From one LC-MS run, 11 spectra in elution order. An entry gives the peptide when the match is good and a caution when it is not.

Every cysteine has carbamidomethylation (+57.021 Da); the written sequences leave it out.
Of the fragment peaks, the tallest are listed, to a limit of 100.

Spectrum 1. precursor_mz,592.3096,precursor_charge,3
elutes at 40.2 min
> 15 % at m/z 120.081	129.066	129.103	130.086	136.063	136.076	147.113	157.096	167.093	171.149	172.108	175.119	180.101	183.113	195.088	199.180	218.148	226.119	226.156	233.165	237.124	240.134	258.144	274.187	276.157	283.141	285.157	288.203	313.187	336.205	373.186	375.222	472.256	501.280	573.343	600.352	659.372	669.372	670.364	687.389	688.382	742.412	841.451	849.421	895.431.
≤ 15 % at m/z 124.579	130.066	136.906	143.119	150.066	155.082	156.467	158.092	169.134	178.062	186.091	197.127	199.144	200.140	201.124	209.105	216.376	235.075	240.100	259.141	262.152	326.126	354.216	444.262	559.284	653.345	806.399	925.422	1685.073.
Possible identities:
1. KPQFVSPGQM[Oxidation]GNIVEK [almost certain]
Labelled peaks:
- y1, 147.113
- y2, 276.157
- y3, 375.222
- y6, 659.372
- y7, 806.399
- b2, 226.156
- b3, 354.216
- b4, 501.280
- b5, 600.352
- b6, 687.389
- b8, 841.451
- y1-H2O, 129.103
- y1-NH3, 130.086
- y2-H2O, 258.144
- y2-NH3^2, 130.066
- y7-CH4SO, 742.412
- b3-H2O, 336.205
- b6-H2O, 669.372
- b6-NH3, 670.364
- int(PGQ), 283.141
- int(GNI), 285.157
- int(PQF), 373.186
- int(PQFV), 472.256
- int(PQFVS), 559.284
- imm F, 120.081

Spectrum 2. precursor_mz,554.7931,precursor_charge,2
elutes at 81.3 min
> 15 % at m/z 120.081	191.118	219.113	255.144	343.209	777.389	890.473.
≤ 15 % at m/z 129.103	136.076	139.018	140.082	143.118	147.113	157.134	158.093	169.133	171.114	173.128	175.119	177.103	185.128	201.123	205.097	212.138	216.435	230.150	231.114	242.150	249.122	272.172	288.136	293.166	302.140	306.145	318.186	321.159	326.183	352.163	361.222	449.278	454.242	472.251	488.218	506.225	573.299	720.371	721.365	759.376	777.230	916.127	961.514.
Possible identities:
1. FALGFTEAPR [almost certain]
Labelled peaks:
- y1, 175.119
- y2, 272.172
- y3, 343.209
- y4, 472.251
- y5, 573.299
- y6, 720.371
- y7, 777.389
- y8, 890.473
- y9, 961.514
- b2, 219.113
- y1-NH3, 158.093
- y2-NH3, 255.144
- y3-NH3, 326.183
- y4-H2O, 454.242
- y7-H2O, 759.376
- a2, 191.118
- int(LG-CO), 143.118
- int(AL-CO), 157.134
- int(LG), 171.114
- int(GF-CO), 177.103
- int(AL), 185.128
- int(GF), 205.097
- int(FT-H2O), 231.114
- int(ALG), 242.150
- int(FT), 249.122
- int(GFT-H2O), 288.136
- int(GFT), 306.145
- imm F, 120.081

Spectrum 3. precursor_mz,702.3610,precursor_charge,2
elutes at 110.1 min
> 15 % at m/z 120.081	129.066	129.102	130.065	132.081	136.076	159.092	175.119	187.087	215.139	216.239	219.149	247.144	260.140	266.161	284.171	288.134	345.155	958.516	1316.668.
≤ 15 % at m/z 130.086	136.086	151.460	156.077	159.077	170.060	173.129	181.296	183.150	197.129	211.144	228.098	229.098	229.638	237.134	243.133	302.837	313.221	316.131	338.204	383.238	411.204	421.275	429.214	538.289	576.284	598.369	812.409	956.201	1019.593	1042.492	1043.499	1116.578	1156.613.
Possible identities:
1. TWGTPMSLFVHK [highly likely]
Labelled peaks:
- y2, 284.171
- y3, 383.238
- y8, 958.516
- y10, 1116.578
- b2, 288.134
- b3, 345.155
- y1-H2O, 129.102
- y1-NH3, 130.086
- y2-H2O, 266.161
- a2, 260.140
- int(PMS), 316.131
- int(PMSL), 429.214
- int(PMSLF), 576.284
- imm F, 120.081
- imm W, 159.092

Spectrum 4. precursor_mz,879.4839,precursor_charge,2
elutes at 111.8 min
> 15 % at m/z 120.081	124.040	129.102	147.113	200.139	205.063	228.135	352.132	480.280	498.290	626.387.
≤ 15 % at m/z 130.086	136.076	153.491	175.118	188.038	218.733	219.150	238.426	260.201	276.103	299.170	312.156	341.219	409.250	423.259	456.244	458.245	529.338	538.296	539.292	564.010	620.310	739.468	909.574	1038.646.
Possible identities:
1. GM[Oxidation]FVAAQQGILPPTLAK [highly likely]
Labelled peaks:
- y1, 147.113
- y5, 529.338
- y6, 626.387
- y7, 739.468
- y9, 909.574
- b2, 205.063
- b3, 352.132
- y1-H2O, 129.102
- y1-NH3, 130.086
- y2-H2O, 200.139
- int(QGI), 299.170
- int(PPTLA), 480.280
- imm F, 120.081

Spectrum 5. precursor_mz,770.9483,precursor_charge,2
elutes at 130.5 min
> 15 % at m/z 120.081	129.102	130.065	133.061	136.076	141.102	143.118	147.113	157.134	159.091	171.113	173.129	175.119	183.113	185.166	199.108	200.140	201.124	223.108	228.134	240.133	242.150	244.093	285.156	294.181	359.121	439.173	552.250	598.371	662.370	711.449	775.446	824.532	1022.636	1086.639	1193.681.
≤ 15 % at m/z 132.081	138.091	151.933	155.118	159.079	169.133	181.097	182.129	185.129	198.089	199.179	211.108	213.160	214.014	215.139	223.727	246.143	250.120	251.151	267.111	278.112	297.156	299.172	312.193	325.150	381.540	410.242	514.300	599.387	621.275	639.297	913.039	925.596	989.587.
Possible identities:
1. AVIGNPTLIGAIM[Oxidation]VR [highly likely]
Labelled peaks:
- y1, 175.119
- y6, 662.370
- y7, 775.446
- y9, 989.587
- y10, 1086.639
- b2, 171.113
- y6-CH4SO, 598.371
- y7-CH4SO, 711.449
- y10-CH4SO, 1022.636
- a2, 143.118

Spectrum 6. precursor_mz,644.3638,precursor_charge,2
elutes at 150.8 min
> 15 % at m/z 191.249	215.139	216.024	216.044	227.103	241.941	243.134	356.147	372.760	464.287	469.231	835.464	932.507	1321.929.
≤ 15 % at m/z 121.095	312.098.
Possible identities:
1. LELPEEIFGIK [highly likely]
Labelled peaks:
- y4, 464.287
- y7, 835.464
- y8, 932.507
- b2, 243.134
- a2, 215.139
- int(PE), 227.103
- int(PEE), 356.147
- int(ELPE), 469.231

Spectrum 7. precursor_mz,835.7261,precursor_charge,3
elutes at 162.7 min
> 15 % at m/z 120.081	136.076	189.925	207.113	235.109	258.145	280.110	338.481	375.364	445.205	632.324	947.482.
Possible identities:
1. AYFDTTDPNTTAFLDSINELEK [about even]
Labelled peaks:
- y5, 632.324
- y8, 947.482
- b2, 235.109
- y2-H2O, 258.145
- a2, 207.113
- imm F, 120.081
- imm Y, 136.076

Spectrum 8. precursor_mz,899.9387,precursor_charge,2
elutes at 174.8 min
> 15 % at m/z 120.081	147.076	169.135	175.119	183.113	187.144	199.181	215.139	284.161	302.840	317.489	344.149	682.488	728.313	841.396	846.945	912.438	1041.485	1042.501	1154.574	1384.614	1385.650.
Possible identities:
1. ISTLDDLEAIMSMGFR [highly likely]
Labelled peaks:
- y1, 175.119
- y6, 728.313
- y7, 841.396
- y8, 912.438
- y9, 1041.485
- y10, 1154.574
- y12, 1384.614
- b2-H2O, 183.113
- b3-H2O, 284.161
- int(TL-CO), 187.144
- int(TL), 215.139
- imm F, 120.081

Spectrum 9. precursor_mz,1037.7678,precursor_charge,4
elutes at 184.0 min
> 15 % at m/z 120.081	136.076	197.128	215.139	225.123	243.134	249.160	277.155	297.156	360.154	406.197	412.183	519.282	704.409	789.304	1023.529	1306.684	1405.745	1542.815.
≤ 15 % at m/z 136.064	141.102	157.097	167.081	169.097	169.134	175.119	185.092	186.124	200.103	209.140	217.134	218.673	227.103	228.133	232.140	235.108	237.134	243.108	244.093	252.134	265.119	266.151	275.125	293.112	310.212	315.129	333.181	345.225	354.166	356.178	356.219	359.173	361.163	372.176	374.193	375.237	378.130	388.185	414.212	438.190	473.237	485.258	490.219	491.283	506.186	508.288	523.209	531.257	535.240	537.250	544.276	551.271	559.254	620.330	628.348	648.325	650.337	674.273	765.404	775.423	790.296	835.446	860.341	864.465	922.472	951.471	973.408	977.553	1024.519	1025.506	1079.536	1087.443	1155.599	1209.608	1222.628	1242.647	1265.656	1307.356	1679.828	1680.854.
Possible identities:
1. YLELEPAQDFDDALNMLTILYHHVPSVTSMPVYLGR [highly likely]
Labelled peaks:
- y1, 175.119
- y2, 232.140
- y3, 345.225
- y4, 508.288
- y6, 704.409
- y7, 835.446
- y9, 1023.529
- y12, 1306.684
- y13, 1405.745
- y14, 1542.815
- b2, 277.155
- b3, 406.197
- b4, 519.282
- b5, 648.325
- b3-H2O, 388.185
- a2, 249.160
- a4, 491.283
- a5, 620.330
- int(PA-CO), 141.102
- int(PS-CO), 157.097
- int(PS-H2O), 167.081
- int(PA), 169.097
- int(VP-CO), 169.134
- int(PS), 185.092
- int(VP), 197.128
- int(AQ), 200.103
- int(HV-CO), 209.140
- int(LT), 215.139
- int(LE-H2O), 225.123
- int(EP), 227.103
- int(LN), 228.133
- int(HV), 237.134
- int(LE), 243.134
- int(QD), 244.093
- int(HH), 275.125
- int(PAQ), 297.156
- int(AQD), 315.129
- int(ELE-H2O), 354.166
- int(LEL), 356.219
- int(LNM), 359.173
- int(ELE), 372.176
- int(HHV), 374.193
- int(DFD), 378.130
- int(PAQD), 412.183
- int(LYH), 414.212
- int(YHH), 438.190
- int(LELE), 485.258
- int(QDFD), 506.186
- int(LYHH), 551.271
- int(PAQDF), 559.254
- imm F, 120.081
- imm Y, 136.076

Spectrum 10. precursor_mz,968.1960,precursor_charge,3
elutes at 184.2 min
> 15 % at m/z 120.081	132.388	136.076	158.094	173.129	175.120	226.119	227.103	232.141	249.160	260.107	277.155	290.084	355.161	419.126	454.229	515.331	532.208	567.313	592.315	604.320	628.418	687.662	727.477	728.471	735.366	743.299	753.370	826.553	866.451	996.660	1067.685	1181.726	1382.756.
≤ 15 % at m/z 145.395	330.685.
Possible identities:
1. EGLPEQVIPQVCEELNAGIVVLGILGR [highly likely]
Labelled peaks:
- y1, 175.120
- y2, 232.141
- y5, 515.331
- y6, 628.418
- y7, 727.477
- y8, 826.553
- y10, 996.660
- y11, 1067.685
- y12, 1181.726
- b7, 753.370
- b8, 866.451
- y1-NH3, 158.094
- b7-H2O, 735.366
- int(PQ), 226.119
- int(PE), 227.103
- int(VC), 260.107
- int(CE), 290.084
- int(PEQ), 355.161
- int(CEE), 419.126
- int(PEQV), 454.229
- int(CEEL), 532.208
- int(PEQVI), 567.313
- int(PQVCEE), 743.299

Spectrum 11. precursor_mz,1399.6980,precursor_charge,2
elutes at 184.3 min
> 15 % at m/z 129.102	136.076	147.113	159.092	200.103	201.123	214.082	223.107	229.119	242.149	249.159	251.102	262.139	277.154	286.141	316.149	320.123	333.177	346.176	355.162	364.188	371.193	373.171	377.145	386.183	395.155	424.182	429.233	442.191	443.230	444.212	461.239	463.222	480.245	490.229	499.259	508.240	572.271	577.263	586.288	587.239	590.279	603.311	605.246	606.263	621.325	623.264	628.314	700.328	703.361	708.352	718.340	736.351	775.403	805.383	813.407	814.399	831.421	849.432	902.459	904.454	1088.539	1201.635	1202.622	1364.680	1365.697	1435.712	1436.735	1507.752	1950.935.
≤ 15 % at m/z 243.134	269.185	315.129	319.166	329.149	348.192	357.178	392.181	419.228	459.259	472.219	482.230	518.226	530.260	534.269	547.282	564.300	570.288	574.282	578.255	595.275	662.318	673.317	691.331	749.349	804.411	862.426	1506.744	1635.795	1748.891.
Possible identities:
1. DIGSSYLLSDLQAAYLWAQLEQADK [almost certain]
Labelled peaks:
- y1, 147.113
- y2, 262.139
- y3, 333.177
- y4, 461.239
- y5, 590.279
- y6, 703.361
- y7, 831.421
- y8, 902.459
- y9, 1088.539
- y10, 1201.635
- y11, 1364.680
- y12, 1435.712
- y13, 1506.744
- b2, 229.119
- b3, 286.141
- b4, 373.171
- b6, 623.264
- b7, 736.351
- b8, 849.432
- y1-H2O, 129.102
- y3-NH3, 316.149
- y4-H2O, 443.230
- y4-NH3, 444.212
- y5-H2O, 572.271
- y7-H2O, 813.407
- y7-NH3, 814.399
- b4-H2O, 355.162
- b5-H2O, 442.191
- b7-H2O, 718.340
- b18-NH3, 1950.935
- a2, 201.123
- a6, 595.275
- a7, 708.352
- int(QA), 200.103
- int(SY-CO), 223.107
- int(LQ), 242.149
- int(LE), 243.134
- int(YL-CO), 249.159
- int(SY), 251.102
- int(YL), 277.154
- int(QAD), 315.129
- int(SYL-H2O), 346.176
- int(AYL), 348.192
- int(DLQ), 357.178
- int(SYL), 364.188
- int(QLE), 371.193
- int(WAQ), 386.183
- int(GSSY), 395.155
- int(AAYL), 419.228
- int(LLSD), 429.233
- int(AYLW), 534.269
- imm Y, 136.076
- imm W, 159.092

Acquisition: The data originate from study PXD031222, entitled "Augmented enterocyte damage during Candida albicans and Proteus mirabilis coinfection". The study's record names Candida albicans and Proteus mirabilis HI4320. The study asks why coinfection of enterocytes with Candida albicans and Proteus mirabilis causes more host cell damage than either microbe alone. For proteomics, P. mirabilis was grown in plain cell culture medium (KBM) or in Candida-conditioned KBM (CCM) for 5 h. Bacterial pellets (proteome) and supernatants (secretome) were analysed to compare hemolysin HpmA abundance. Sample conditions: strain: HI4320; medium: KBM cell culture medium; treatment: none (unconditioned medium); time: 5 h. Cleaved with trypsin. Instrument: Q Exactive HF.